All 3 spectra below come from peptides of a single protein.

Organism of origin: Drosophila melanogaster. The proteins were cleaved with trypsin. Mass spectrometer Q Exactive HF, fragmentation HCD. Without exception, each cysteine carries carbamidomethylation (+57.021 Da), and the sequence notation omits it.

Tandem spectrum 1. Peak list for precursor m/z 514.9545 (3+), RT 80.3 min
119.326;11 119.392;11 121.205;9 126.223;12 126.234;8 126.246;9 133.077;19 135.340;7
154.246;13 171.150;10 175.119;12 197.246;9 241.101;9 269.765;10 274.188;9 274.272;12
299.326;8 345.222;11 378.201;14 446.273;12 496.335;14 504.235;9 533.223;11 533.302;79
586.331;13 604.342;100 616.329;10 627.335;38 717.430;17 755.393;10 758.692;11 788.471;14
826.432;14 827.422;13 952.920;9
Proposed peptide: SPTDLLQALASTVAR - 0.99
Fragment annotation: 175.12: y1; 345.22: y3; 446.27: y4; 533.30: y5; 586.33: y6-H2O; 604.34: y6; 627.34: b6; 717.43: y7; 755.39: b7; 788.47: y8; 826.43: b8

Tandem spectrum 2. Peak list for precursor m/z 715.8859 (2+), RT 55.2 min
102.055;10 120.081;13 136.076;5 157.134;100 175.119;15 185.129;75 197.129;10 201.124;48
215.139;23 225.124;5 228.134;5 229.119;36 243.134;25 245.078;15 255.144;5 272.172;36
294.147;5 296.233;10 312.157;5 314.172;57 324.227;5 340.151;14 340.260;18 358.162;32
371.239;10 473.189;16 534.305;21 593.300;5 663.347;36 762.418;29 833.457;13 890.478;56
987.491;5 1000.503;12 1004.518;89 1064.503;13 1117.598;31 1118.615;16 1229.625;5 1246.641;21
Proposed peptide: AIEINGAVEYVPR - 0.99
Fragment annotation: 102.06: imm(E); 136.08: imm(Y); 157.13: a2; 175.12: y1; 185.13: b2; 197.13: internal-VP; 201.12: internal-VE-CO; 215.14: internal-IE-CO; 225.12: internal-IE-H2O; 228.13: internal-IN; 229.12: internal-VE; 243.13: internal-IE; 255.14: y2-NH3; 272.17: y2; 314.17: b3; 371.24: y3; 534.31: y4; 663.35: y5; 762.42: y6; 833.46: y7; 890.48: y8; 987.49: y9-NH3; 1004.52: y9; 1117.60: y10; 1229.63: y11-NH3; 1246.64: y11

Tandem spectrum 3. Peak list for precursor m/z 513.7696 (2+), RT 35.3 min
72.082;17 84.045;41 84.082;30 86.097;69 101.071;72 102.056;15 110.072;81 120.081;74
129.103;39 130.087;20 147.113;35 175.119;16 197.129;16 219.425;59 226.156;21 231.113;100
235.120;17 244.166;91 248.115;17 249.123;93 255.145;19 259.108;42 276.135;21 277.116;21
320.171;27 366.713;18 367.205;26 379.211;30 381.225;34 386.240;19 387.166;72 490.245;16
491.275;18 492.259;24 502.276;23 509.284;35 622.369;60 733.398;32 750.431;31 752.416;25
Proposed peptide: EFQIQHPK - 0.90
Fragment annotation: 84.05: imm(E-H2O); 84.08: imm(K-NH3); 86.10: imm(L/I); 101.07: imm(Q); 102.06: a1; 110.07: imm(H); 120.08: imm(F); 129.10: y1-H2O; 130.09: y1-NH3; 147.11: y1; 226.16: y2-H2O; 235.12: internal-HP; 244.17: y2; 249.12: a2; 255.15: y4++; 259.11: b2-H2O; 276.14: internal-FQ; 277.12: b2; 367.21: y6-NH3++; 379.21: internal-IQH; 381.23: y3; 387.17: b3-H2O; 491.28: y4-H2O; 492.26: y4-NH3; 509.28: y4; 622.37: y5; 733.40: y6-NH3; 750.43: y6

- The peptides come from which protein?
  Small ribosomal subunit protein mS39 (Ptcd3, A1Z9A8).

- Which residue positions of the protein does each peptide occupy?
  SPTDLLQALASTVAR (46-60), EFQIQHPK (372-379), AIEINGAVEYVPR (468-480).

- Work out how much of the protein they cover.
  36 of the 652 residues, or 6%.